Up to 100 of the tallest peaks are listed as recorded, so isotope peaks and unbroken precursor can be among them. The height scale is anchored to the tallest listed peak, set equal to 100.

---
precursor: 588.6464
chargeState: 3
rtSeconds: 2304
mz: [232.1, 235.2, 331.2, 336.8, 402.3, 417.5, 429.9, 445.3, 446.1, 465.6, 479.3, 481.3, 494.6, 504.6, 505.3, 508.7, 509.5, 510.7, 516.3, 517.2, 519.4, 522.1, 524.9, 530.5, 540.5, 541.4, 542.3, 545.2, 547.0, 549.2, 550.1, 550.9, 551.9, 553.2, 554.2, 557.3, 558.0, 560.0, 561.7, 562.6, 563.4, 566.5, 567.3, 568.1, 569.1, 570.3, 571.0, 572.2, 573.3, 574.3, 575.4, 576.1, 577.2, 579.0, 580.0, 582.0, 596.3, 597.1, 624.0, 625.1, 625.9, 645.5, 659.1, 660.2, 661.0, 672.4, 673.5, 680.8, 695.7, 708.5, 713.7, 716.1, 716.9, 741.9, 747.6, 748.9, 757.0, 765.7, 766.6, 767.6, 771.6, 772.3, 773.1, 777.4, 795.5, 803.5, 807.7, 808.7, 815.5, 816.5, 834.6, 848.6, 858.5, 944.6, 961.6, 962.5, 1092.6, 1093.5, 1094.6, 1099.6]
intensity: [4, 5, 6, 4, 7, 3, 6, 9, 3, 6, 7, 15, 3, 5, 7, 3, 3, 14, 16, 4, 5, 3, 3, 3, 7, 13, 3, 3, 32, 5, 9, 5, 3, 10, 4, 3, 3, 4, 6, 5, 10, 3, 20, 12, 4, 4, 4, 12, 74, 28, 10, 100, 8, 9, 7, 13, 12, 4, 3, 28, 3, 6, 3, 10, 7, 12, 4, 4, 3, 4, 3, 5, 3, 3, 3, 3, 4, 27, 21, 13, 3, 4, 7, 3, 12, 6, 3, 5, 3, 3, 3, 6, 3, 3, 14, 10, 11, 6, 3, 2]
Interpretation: YAPFNALAIMVGANVGR, confident
Mods: none
Calculated mass: 1762.9189 Da
Precursor mass error: -0.8 ppm
Bonds covered: 12 of 16
Protein match: Propanediol dehydratase (pduC, A0AAC9QSZ4)
Taxon: Eubacterium limosum
Residues whose order the peaks leave open: Y1-A2, P3-F4, N5-L7
Peaks accounted for:
- 573.3: y6
- 547.0: b10 2+
- 574.3: y6 13C
- 625.1: b12 2+
- 765.7: y15 2+
- 516.3: y5
- 481.3: b9 2+
- 961.6: b9
- 795.5: b16 2+
- 672.4: y7
- 596.3: b11 2+
- 1092.6: b10
- 962.5: b9 13C
- 445.3: y4
- 479.3: b4
- 402.3: y8 2+
- 803.5: y8
- 1093.5: b10 13C
- 331.2: y3
- 848.6: b8
- 235.2: b2
- 673.5: y7 13C
- 517.2: y5 13C
- 232.1: y2
- 777.4: b7
- 446.1: y4 13C

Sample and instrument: The sample was taken from Eubacterium limosum. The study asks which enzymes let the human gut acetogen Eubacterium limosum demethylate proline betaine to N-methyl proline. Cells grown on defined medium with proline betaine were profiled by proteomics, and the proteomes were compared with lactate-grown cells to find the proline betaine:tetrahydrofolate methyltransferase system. Sample conditions: strain: ATCC 8486; material: cells; medium: defined medium with 50 mM proline betaine; treatment: growth substrate proline betaine. The peptides result from digestion with trypsin. These spectra were measured on Orbitrap Fusion. The fragment scans are low resolution (about ±0.5 m/z).